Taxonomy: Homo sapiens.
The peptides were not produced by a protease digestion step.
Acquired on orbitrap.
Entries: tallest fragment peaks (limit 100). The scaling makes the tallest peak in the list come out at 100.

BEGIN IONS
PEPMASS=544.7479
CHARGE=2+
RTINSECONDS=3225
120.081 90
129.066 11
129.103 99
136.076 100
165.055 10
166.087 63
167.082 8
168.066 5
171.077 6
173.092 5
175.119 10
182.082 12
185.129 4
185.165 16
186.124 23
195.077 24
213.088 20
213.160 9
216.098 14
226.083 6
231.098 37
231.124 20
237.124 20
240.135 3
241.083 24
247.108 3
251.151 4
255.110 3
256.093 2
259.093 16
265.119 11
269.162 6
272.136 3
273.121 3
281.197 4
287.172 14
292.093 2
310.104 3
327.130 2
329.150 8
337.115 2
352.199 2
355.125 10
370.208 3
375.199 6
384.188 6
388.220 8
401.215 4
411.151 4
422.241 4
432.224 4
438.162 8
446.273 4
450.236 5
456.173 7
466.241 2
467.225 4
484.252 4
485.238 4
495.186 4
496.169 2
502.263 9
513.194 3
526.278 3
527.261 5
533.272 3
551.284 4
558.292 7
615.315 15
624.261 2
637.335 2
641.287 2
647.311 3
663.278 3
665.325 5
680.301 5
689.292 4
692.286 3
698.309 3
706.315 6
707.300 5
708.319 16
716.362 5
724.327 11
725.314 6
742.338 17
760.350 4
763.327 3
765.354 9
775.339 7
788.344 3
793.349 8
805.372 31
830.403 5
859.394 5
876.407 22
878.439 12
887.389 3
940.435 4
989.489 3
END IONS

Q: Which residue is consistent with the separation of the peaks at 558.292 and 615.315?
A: The observed gap, 57.023, agrees with the residue mass of glycine (G), 57.021.

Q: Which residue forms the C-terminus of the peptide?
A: Phenylalanine (F).

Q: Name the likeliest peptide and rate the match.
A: EENTGKTYF
Match confidence: 99%

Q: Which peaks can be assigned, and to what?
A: 120.081 = imm F, 136.076 = imm Y, 166.087 = y1, 231.098 = a2, 241.083 = b2-H2O, 255.110 = int. NTG-H2O, 259.093 = b2, 269.162 = int. TGK-H2O, 273.121 = int. NTG, 287.172 = int. TGK, 329.150 = y2, 355.125 = b3-H2O, 388.220 = int. TGKT, 401.215 = int. NTGK, 450.236 = int. GKTY, 456.173 = b4-H2O, 513.194 = b5-H2O, 558.292 = y4, 615.315 = y5, 641.287 = b6-H2O, 716.362 = y6, 742.338 = b7-H2O, 760.350 = b7, 830.403 = y7

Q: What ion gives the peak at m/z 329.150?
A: m/z 329.150, ion y2, the last 2 residues (YF), charge 1+.

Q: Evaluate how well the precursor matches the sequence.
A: The computed m/z is 544.7484; the error is therefore -0.9 ppm.

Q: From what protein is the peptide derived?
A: Interstitial collagenase (MMP1, P03956), residues 383 to 391.

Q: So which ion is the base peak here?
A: Assignment for m/z 136.076: imm Y, i.e. the immonium ion of tyrosine.